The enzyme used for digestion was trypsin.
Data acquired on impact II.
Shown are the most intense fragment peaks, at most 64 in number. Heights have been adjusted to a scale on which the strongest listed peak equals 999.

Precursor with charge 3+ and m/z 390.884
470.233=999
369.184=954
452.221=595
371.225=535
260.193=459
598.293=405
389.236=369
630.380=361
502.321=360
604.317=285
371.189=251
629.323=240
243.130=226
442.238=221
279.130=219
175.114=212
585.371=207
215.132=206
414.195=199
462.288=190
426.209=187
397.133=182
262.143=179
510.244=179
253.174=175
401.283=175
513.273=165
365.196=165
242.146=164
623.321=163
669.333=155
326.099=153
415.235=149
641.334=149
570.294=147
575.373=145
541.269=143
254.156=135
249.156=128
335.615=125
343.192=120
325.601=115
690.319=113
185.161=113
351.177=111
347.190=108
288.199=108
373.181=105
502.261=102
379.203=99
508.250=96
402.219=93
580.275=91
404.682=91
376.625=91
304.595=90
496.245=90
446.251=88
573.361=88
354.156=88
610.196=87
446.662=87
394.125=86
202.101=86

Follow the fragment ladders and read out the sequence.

The precursor ion (m/z 390.884, charge 3+) has a neutral mass of 1169.630 Da.

y ions read from the C-terminal end; the starting point is water plus a proton (19.018):
y2 260.193: +241.175 = tentatively K + L/I, order unknown
y3 389.236: +129.043 = E
y4 502.321: +113.085 = L/I
y5 573.361: +71.040 = A
y6 630.380: +57.019 = G
Remaining mass between the last y ion and MH+: 540.26 = a stretch that the mass alone does not identify

b ladder from the N-terminus, baseline proton = 1.007:
b2 254.156: +253.149 = tentatively P + R, order unknown
b3 369.184: +115.028 = D
b4 470.233: +101.049 = T
b5 541.269: +71.036 = A
b6 598.293: +57.024 = G
b7 669.333: +71.040 = A

Together the steps give <253.149>DTAGALE<241.175>, with each open stretch written as its mass. L = Leu or Ile.

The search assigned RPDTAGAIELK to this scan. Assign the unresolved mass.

RP accounts for the 253.149 gap (calc. 253.154).
LK accounts for the 241.175 gap (calc. 241.179).
Its calculated mass is 1169.640 Da, and the precursor gives 1169.630.

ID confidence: 99%
Assigned peaks:
  242.146 int(GAI)
  254.156 b2
  260.193 y2
  351.177 b3-18
  369.184 b3
  371.189 int(GAIE)
  371.225 y3-18
  389.236 y3
  442.238 a4
  452.221 b4-18
  470.233 b4
  502.321 y4
  513.273 a5
  541.269 b5
  570.294 a6
  573.361 y5
  580.275 b6-18
  598.293 b6
  630.380 y6
  641.334 a7
  669.333 b7